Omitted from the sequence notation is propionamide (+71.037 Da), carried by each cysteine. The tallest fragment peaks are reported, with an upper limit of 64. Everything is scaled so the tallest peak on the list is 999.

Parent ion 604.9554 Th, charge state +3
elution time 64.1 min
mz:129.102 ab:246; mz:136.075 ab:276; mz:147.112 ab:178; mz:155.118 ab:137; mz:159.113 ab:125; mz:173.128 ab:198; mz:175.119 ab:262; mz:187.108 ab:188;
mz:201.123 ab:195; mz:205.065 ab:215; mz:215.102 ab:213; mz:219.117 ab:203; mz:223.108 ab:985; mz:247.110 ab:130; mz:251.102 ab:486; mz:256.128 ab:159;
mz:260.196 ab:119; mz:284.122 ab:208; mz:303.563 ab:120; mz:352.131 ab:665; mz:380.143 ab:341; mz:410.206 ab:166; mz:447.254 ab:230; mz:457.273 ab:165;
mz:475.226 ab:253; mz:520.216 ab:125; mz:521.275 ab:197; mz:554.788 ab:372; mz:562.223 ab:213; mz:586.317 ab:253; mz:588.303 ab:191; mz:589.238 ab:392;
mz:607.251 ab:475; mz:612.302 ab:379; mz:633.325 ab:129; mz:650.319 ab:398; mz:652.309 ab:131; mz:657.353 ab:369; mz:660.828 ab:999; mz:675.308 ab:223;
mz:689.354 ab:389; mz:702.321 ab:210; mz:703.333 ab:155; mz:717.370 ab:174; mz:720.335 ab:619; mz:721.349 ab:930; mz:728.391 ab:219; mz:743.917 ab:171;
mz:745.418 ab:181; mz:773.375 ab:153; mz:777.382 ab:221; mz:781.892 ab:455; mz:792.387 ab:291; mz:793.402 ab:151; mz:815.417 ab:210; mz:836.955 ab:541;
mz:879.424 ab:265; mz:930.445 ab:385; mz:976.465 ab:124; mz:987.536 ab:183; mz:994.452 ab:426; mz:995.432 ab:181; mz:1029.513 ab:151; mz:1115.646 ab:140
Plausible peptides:
#1 M(+15.99)GFPASIVDSAAENM(+15.99)IK (secure, 99%)
PTMs: oxidation on M1 and oxidation on M15; Theoretical neutral mass: 1811.8434 Da; Bond coverage: 13 of 16; Species: Bos taurus; Measured neutral mass: 1811.844 Da
Peaks accounted for:
mz,ion
129.102,y1-18
147.112,y1
205.065,b2
256.128,internal PAS
260.196,y2
352.131,b3
457.273,y4-64
520.216,b5
521.275,y4
586.317,y5-64
589.238,b6-18
607.251,b6
650.319,y5
657.353,y6-64
702.321,b7-18
703.333,y6-18
720.335,b7
721.349,y6
728.391,y7-64
792.387,y7
815.417,y8-64
879.424,y8
930.445,y9-64
994.452,y9
1029.513,y10-64

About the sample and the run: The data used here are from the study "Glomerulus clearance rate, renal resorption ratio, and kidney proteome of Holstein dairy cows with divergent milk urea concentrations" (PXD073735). Taxonomy: Bos taurus. Peptides were generated by digestion with trypsin. Recorded on Q Exactive HF.